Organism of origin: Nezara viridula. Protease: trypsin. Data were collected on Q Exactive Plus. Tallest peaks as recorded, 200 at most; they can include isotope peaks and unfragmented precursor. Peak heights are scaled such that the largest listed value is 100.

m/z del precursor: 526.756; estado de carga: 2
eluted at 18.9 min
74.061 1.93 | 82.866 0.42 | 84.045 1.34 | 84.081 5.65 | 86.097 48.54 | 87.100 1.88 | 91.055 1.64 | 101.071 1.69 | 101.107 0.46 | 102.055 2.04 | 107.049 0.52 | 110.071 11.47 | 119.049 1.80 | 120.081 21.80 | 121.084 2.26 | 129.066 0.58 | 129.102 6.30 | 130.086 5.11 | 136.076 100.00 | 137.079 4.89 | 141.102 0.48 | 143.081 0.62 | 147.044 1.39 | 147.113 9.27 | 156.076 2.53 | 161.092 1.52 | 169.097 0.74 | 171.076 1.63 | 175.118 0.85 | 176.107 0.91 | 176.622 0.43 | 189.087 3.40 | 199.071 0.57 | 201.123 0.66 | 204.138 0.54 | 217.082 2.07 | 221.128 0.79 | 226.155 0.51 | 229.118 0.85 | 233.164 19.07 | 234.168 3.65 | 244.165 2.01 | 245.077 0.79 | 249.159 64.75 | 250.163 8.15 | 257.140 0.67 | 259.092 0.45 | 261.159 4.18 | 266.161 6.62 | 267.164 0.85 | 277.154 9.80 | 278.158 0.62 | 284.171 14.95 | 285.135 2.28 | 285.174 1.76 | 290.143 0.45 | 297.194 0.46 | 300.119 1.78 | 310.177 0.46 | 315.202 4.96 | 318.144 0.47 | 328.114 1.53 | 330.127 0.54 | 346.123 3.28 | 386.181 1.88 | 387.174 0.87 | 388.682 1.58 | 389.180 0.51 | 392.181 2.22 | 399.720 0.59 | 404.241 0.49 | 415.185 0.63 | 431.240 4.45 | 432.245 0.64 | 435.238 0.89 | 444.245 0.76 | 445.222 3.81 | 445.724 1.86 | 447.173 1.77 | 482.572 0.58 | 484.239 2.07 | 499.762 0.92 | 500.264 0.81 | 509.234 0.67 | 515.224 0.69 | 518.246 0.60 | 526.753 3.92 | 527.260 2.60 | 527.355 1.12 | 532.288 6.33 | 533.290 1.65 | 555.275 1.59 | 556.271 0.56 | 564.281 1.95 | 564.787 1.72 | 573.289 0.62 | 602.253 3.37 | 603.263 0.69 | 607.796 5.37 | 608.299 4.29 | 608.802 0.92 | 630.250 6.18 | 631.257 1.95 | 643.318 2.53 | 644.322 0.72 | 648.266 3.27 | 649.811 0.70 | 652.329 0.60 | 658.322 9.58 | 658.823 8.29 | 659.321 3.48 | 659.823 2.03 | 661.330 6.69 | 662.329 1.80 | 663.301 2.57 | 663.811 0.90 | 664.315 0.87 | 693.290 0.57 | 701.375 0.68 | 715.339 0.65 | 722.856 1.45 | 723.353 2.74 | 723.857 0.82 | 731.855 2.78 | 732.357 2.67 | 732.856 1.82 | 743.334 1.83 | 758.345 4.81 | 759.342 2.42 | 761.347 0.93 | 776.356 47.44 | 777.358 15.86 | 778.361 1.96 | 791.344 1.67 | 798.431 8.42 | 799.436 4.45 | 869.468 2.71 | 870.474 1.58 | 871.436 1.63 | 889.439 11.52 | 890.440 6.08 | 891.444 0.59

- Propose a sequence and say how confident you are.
  YLDETFHK
Probability: 99%

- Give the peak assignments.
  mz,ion
74.061,T immonium
84.045,E-H2O immonium
84.081,K-NH3 immonium
86.097,L/I immonium
87.100,L/I immonium M+1
101.107,K immonium
102.055,E immonium
110.071,H immonium
120.081,F immonium
121.084,F immonium M+1
129.102,y1-H2O
130.086,y1-NH3
136.076,Y immonium
137.079,Y immonium M+1
147.113,y1
201.123,internal-LD-CO
217.082,internal-DE-CO
229.118,internal-LD
245.077,internal-DE
249.159,a2
250.163,a2 M+1
257.140,internal-FH-CO
266.161,y2-H2O
267.164,y2-H2O M+1
277.154,b2
278.158,b2 M+1
284.171,y2
285.135,internal-FH
285.174,y2 M+1
328.114,internal-DET-H2O
346.123,internal-DET
386.181,internal-TFH
388.682,y6 2+
389.180,y6 2+ M+1
392.181,b3
431.240,y3
432.245,y3 M+1
445.222,y7 2+
445.724,y7 2+ M+1
515.224,internal-ETFH
518.246,p-NH3 2+
526.753,p 2+
527.260,p 2+ M+1
532.288,y4
533.290,y4 M+1
643.318,y5-H2O
644.322,y5-H2O M+1
661.330,y5
662.329,y5 M+1
758.345,y6-H2O
759.342,y6-H2O M+1
776.356,y6
777.358,y6 M+1
871.436,y7-H2O
889.439,y7
890.440,y7 M+1
891.444,y7 M+2
Probable second peptide in the scan: LFTSEEAPKEEPAK/3 at m/z 525.94, with b2 261.159, y3 315.202, y4 444.245, y5 573.289, b7 778.361, y7 798.431, y8 869.468